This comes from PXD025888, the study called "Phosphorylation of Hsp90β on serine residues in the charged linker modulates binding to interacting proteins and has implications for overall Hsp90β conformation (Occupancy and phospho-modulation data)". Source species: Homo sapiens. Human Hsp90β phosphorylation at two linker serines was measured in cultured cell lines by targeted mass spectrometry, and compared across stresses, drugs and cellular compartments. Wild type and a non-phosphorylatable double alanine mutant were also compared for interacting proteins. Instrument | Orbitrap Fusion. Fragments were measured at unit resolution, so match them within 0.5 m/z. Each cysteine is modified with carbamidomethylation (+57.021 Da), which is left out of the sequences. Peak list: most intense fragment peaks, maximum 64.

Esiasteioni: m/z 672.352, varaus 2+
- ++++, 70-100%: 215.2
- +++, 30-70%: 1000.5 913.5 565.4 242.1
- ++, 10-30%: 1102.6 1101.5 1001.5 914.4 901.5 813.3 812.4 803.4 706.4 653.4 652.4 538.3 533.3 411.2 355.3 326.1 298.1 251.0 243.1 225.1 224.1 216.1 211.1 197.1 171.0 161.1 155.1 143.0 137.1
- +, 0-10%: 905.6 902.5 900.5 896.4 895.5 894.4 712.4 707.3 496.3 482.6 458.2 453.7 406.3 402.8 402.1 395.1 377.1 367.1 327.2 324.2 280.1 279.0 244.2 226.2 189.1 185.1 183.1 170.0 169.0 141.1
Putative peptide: ELTSTCSPIISK[+8.0142] (prob. 0.99)
Modified residues: a heavy SILAC label on K12
Molecular formula: C50[13C]6H98N12[15N]2O21S
Matched intensity: 54%
Backbone bonds with an ion: 9 of 11
From protein: Heat shock 70 kDa protein 4 (HSPA4, P34932)
Protein positions: 774-785
Protein's organism: Homo sapiens
Neutral mass: 1342.689 Da
Stretches of unproven order: E1-L2, P8-I9
What each peak is: 155.1 y1+; 242.1 y2+; 355.3 y3+; 565.4 y5+; 652.4 y6+; 812.4 y7+; 913.5 y8+; 1000.5 y9+; 1101.5 y10+; 243.1 b2+; 137.1 y1-H2O+; 224.1 y2-H2O+; 326.1 b3-H2O+; 215.2 a2+; 225.1 b2-H2O+ or y2-NH3+; 653.4 y6+ iso1; 813.3 y7+ iso1; 914.4 y8+ iso1; 1001.5 y9+ iso1